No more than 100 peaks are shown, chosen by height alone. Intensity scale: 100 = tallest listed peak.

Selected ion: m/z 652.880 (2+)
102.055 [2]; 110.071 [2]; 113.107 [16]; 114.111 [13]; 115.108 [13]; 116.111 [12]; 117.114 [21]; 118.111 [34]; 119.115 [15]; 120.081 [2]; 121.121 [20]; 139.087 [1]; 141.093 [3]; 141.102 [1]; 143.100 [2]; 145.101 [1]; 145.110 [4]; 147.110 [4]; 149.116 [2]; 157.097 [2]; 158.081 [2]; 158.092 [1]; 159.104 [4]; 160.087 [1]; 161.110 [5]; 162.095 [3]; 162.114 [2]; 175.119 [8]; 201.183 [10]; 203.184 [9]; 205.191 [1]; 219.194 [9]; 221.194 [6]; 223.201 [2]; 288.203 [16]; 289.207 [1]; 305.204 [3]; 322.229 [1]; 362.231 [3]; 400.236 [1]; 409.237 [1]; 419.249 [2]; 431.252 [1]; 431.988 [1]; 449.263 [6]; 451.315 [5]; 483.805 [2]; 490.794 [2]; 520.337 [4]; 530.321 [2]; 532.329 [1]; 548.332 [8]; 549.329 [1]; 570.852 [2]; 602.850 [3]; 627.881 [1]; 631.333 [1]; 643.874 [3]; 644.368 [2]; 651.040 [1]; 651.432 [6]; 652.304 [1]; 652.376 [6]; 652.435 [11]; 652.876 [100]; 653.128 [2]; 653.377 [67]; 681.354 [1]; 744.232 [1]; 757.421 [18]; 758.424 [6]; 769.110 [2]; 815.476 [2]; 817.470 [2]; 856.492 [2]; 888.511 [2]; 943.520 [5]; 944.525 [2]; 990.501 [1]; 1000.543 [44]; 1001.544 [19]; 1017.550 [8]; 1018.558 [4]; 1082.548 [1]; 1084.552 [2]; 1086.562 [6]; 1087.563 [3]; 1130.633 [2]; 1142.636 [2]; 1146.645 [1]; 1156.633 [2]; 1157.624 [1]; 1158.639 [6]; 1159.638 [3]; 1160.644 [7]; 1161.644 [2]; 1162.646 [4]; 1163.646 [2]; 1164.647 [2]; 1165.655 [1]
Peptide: [iTRAQ8plex]-GSVPTAAEIR, 0.99
Modified residues: an iTRAQ 8-plex tag on the N-terminus
Calculated mass: 1303.7403 Da
Share of listed intensity explained: 63%
Cleavages seen: 7 of 9
Measured neutral mass: 1303.745 Da
Stretches of unproven order: P4-A6
Peaks accounted for:
precursor 2+: 652.876
precursor 2+ 13C: 653.377
reporter ion: 118.111
reporter ion: 117.114
reporter ion: 121.121
y7: 757.421
reporter ion: 113.107
y2: 288.203
reporter ion: 119.115
reporter ion: 115.108
reporter ion: 114.111
reporter ion: 116.111
b8: 1017.550
y1: 175.119
b3: 548.332
y7 13C: 758.424
b2: 449.263
y9: 943.520
b8 13C: 1018.558
a3: 520.337
precursor-H2O 2+: 643.874
b1: 362.231
b7: 888.511
y9 13C: 944.525
b6: 817.470
b3-H2O: 530.321
y8: 856.492
imm(E): 102.055
precursor-H2O 2+ 13C: 644.368
b9: 1130.633
b2-H2O: 431.252
y2 13C: 289.207
b3 13C: 549.329
y1-NH3: 158.092

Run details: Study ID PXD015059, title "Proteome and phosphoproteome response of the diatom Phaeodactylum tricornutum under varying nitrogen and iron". Taxonomy: Phaeodactylum tricornutum. For these measurements the instrument was LTQ Orbitrap Velos.